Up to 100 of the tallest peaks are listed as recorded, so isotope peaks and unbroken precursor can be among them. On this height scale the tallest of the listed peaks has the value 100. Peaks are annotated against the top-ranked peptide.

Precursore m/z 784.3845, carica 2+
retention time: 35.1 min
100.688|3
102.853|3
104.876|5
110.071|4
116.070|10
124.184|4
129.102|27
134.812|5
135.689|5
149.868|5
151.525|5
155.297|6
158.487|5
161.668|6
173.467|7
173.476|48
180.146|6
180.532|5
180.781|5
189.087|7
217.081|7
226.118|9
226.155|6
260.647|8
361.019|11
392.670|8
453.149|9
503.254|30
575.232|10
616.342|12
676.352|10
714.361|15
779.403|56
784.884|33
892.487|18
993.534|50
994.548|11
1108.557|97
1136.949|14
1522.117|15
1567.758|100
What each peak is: y5 503.254, y6 616.342, y7 779.403, y8 892.487, y9 993.534, y10 1108.557, y12++ 676.352, b2 217.081, b5 575.232, a2 189.087, precursor 1567.758
Candidate: SEDKDTLYIGAREA
Estimated confidence: 99%
Alternatives: none
Modified residues: none
Elemental formula: C66H106N18O26
Share of listed intensity explained: 57%
Bond coverage: 7 of 13
Source protein: Semaphorin-4D (SEMA4D, Q92854)
Species: Homo sapiens
Precursor neutral mass: 1566.754 Da
Stretches of unproven order: S1-E2, D3-K4, G10-A14

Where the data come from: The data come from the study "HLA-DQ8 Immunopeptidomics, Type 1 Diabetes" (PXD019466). The sample was sourced from Homo sapiens. Experimental condition: material: B lymphoblastoid cells (EBV-transformed), HLA-DQ8 immunopurified peptides; extract: anti-HLA-DQ immunoaffinity, acid elution. No protease was used to prepare these peptides. The data come from Orbitrap Fusion.